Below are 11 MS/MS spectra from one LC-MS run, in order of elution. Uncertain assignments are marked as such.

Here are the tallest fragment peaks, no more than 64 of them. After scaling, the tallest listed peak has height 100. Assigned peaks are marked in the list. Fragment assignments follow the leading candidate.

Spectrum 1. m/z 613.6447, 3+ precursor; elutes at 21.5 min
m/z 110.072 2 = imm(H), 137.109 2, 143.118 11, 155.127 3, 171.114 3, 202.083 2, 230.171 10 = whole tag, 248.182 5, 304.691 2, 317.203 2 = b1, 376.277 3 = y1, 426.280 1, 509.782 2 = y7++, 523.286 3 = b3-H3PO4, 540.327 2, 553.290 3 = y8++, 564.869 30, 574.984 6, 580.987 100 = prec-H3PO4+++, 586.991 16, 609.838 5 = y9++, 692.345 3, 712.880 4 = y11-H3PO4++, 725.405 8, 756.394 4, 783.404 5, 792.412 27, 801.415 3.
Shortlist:
* (+229.16)-SHS(+79.97)LSGARDNEK(+229.16) (highly likely, 85%)
Modifications: a TMT 6/10/11-plex tag on the N-terminus, phosphorylation on S3 and a TMT 6/10/11-plex tag on K12
Molecular formula: C67[13C]8H126N21[15N]2O28P
Bond coverage: 5 of 11
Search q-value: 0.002
Protein: Transmembrane protein 184B (TMEM184B, Q9Y519)
Order not shown by the fragments: H2-S3, G6-E11

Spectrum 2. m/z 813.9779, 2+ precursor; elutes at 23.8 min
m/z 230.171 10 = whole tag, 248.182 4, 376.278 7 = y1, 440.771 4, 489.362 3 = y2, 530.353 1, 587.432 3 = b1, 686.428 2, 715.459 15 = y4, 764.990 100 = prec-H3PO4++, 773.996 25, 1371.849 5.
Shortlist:
* (+229.16)-K(+229.16)TGS(+79.97)PEIK(+229.16) (highly likely, 85%)
* (+229.16)-K(+229.16)T(+79.97)GSPEIK(+229.16) (less likely, 10%)
Too few site-determining ions to place the modification firmly.
Modifications: a TMT 6/10/11-plex tag on the N-terminus, a TMT 6/10/11-plex tag on K1, phosphorylation on S4 and a TMT 6/10/11-plex tag on K8
Molecular formula: C61[13C]12H127N13[15N]3O22P
Bond coverage: 4 of 7
Protein: Histone-lysine N-methyltransferase NSD3 (NSD3, Q9BZ95)
Order not shown by the fragments: T2-S4, P5-E6

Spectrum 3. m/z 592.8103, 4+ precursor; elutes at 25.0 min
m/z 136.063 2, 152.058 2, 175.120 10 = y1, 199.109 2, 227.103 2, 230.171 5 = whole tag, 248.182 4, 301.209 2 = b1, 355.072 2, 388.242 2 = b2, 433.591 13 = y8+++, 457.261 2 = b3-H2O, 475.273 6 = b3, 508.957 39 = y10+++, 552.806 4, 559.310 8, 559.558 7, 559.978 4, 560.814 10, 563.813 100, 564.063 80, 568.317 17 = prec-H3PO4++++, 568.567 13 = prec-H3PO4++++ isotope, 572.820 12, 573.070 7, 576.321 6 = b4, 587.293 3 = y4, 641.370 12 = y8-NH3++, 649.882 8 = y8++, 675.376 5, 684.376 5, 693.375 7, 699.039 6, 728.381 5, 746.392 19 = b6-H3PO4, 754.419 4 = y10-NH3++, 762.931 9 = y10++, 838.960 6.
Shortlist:
* (+229.16)-ASSTST(+79.97)PEPTRK(+229.16)PWER (about even, 60%)
* (+229.16)-ASSTS(+79.97)TPEPTRK(+229.16)PWER (about even, 40%)
Too few site-determining ions to place the modification firmly.
Protein: Protein enabled homolog (ENAH, Q8N8S7)

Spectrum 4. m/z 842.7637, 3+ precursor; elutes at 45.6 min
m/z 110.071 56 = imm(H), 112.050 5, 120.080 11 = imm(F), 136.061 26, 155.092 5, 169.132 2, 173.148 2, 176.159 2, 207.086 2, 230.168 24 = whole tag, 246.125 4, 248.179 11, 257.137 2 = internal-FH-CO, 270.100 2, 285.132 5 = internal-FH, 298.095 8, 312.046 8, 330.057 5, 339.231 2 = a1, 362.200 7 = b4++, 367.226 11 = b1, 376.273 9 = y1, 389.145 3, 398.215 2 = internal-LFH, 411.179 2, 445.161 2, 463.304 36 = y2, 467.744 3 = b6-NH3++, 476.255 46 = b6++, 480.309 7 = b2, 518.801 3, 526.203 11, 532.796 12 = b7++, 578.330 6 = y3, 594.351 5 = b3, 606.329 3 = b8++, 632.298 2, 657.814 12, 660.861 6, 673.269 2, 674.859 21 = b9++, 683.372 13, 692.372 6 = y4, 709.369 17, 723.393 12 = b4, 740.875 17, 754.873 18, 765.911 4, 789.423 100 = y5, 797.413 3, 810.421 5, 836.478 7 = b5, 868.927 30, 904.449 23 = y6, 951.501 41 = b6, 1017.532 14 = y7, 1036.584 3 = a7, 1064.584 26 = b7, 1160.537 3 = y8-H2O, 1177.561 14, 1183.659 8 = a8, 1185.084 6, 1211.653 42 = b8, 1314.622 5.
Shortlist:
* [+229.1629]-HLNEIDLFHC[+58.0055]IDPNDSK[+229.1629] (highly likely, 90%)
Protein: Prostaglandin E synthase 3 (PTGES3, Q15185)

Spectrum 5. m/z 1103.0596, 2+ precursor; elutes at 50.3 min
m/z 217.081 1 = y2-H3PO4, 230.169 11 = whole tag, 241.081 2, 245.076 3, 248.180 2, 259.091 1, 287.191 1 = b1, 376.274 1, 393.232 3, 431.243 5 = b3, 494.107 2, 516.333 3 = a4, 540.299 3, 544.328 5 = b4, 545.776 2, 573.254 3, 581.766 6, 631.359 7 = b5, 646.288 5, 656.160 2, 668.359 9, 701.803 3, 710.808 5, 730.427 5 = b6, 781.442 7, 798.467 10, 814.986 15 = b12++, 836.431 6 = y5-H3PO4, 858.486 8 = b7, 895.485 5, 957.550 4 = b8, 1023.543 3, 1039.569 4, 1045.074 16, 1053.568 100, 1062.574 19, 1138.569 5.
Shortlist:
* (+229.16)-GGSISVQVNSIK(+229.16)FDS(+79.97)E (almost certain, 98%)
Modifications: a TMT 6/10/11-plex tag on the N-terminus, a TMT 6/10/11-plex tag on K12 and phosphorylation on S15
Molecular formula: C87[13C]8H156N21[15N]2O34P
Bond coverage: 8 of 15
Protein: Nucleolar and coiled-body phosphoprotein 1 (NOLC1, Q14978)
Order not shown by the fragments: G2-S3, N9-K12, F13-E16

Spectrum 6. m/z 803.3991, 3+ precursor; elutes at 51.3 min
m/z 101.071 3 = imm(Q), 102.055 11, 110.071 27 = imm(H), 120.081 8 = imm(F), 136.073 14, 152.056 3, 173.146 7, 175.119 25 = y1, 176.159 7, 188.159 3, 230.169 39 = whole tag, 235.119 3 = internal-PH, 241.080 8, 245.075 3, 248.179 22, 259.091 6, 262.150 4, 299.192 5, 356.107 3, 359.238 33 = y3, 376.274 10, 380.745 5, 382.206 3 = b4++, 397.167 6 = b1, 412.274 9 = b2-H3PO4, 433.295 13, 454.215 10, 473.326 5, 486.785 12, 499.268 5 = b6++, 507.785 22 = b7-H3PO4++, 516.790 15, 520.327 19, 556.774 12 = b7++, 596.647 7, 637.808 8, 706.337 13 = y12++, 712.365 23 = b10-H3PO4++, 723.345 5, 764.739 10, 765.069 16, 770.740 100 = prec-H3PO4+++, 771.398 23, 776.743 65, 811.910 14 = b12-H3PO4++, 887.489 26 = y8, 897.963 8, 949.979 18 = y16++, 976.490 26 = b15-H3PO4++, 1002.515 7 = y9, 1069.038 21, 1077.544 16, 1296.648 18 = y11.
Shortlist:
* (+229.16)-S(+79.97)LPRPHDFFDAQTLDAIR (almost certain, 99%)
Modifications: a TMT 6/10/11-plex tag on the N-terminus and phosphorylation on S1
Molecular formula: C102[13C]4H164N28[15N]O33P
Bond coverage: 9 of 17
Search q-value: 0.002
Protein: Zinc finger protein AEBP2 (AEBP2, Q6ZN18)
Order not shown by the fragments: P3-R4, P5-H6, A11-D15, A16-I17

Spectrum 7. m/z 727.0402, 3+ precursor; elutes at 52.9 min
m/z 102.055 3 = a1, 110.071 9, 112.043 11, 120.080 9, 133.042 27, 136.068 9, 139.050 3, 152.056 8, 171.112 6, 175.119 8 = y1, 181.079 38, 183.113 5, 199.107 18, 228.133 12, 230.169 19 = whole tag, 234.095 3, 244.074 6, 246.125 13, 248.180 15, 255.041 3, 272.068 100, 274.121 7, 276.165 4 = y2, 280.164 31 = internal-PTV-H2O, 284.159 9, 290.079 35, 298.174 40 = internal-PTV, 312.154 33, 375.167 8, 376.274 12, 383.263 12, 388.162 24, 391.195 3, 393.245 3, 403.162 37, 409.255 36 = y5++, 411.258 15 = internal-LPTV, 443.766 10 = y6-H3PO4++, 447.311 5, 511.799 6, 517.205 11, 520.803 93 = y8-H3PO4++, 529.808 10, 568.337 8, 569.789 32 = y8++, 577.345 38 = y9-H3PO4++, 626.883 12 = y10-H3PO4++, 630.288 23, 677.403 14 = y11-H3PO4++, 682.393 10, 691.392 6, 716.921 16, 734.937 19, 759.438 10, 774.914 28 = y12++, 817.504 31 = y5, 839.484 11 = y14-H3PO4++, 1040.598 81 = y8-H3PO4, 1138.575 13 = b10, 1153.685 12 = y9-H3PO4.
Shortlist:
* [+42.0106]-SC[+58.0055]INLPTVLPGS[+79.9663]PSK[+229.1629]TR (highly likely, 90%)
Protein: Thymidine kinase, cytosolic (TK1, P04183)

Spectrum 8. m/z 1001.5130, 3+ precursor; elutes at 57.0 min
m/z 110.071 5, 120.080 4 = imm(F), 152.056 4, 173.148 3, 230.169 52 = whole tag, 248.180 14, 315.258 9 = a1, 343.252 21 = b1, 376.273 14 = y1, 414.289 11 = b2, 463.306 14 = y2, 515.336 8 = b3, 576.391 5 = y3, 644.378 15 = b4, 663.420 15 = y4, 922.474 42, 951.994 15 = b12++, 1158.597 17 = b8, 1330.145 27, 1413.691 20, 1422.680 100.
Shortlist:
* [+229.1629]-LATEVNWDEEK[+229.1629]EC[+58.0055]FESLSK[+229.1629] (highly likely, 90%)
Protein: DNA mismatch repair protein Mlh1 (MLH1, P40692)

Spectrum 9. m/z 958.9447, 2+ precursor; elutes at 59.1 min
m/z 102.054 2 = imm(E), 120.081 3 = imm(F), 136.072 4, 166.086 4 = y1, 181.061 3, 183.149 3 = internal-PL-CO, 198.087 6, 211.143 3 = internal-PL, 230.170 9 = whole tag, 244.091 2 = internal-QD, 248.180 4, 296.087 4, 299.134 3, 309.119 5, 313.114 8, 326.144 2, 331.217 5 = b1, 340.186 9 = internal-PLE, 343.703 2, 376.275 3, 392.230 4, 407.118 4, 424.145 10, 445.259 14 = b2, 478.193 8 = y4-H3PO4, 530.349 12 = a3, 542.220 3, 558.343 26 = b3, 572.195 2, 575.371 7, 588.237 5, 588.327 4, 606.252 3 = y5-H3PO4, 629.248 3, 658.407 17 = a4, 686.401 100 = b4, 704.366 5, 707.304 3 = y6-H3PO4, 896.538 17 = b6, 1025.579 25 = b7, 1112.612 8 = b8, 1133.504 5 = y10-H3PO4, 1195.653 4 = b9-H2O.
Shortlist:
* (+229.16)-TNLQPLESTQS(+79.97)QDF (highly likely, 85%)
* (+229.16)-TNLQPLEST(+79.97)QSQDF (less likely, 15%)
Too few site-determining ions to place the modification firmly.
Modifications: a TMT 6/10/11-plex tag on the N-terminus and phosphorylation on S11
Molecular formula: C76[13C]4H127N19[15N]O32P
Bond coverage: 8 of 13
Protein: DNA replication complex GINS protein PSF2 (GINS2, Q9Y248)
Order not shown by the fragments: P5-L6, T9-D13

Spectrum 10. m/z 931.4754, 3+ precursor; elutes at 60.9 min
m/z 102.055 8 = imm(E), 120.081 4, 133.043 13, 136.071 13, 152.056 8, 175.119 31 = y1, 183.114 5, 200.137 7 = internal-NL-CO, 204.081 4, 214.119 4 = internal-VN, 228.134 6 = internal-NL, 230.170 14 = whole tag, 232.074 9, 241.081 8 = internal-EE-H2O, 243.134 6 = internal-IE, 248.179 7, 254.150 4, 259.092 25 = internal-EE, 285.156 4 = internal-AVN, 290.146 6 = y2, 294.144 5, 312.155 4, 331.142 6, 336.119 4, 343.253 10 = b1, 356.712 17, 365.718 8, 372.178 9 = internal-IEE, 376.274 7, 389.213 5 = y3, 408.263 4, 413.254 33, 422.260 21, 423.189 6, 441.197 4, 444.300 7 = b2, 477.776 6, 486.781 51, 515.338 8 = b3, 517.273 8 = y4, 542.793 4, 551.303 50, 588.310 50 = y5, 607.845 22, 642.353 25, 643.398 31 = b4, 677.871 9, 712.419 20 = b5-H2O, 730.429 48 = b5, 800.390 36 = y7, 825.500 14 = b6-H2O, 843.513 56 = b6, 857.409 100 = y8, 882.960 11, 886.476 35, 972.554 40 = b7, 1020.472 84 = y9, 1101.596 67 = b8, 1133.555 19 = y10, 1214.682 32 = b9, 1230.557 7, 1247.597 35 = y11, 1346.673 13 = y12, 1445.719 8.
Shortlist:
* [+229.1629]-ITAQSIEELC[+58.0055]AVNLYGPDAQVDR (highly likely, 90%)
Protein: DNA-dependent protein kinase catalytic subunit (PRKDC, P78527)

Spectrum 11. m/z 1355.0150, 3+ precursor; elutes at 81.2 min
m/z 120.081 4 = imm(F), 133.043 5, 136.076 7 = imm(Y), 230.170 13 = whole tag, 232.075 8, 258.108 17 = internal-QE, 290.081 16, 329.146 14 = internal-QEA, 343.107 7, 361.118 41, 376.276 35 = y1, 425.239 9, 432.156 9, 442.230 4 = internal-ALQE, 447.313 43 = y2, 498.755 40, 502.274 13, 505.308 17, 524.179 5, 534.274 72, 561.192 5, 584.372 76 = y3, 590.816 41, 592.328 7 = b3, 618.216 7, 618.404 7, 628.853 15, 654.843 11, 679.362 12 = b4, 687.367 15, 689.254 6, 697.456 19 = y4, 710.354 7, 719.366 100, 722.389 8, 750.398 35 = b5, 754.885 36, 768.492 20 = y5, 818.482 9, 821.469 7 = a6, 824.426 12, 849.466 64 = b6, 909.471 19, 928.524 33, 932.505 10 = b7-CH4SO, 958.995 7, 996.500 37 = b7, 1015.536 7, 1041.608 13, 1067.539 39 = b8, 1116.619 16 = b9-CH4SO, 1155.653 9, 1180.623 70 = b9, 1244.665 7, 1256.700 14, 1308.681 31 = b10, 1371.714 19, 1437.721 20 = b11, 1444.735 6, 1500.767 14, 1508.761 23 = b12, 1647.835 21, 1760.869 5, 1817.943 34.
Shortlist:
* [+229.1629]-FQSSAVM[+15.9949]ALQEAC[+58.0055]EAYLVGLFEDTNLC[+58.0055]AIHAK[+229.1629] (highly likely, 90%)
Protein: Histone H3.1 (H3C1, P68431)

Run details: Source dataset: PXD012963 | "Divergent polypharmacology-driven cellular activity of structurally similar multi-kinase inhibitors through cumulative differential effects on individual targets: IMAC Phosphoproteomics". Source species: Homo sapiens. The study compares two structurally related multi-kinase inhibitors, foretinib and cabozantinib, in lung cancer cells to explain their different anticancer activity. This dataset holds IMAC phosphoproteomics of H1155 cells treated with either drug or DMSO in duplicate, with all six samples combined in one TMT 6-plex pool and split into fractions. Digested with trypsin. Instrument: Q Exactive.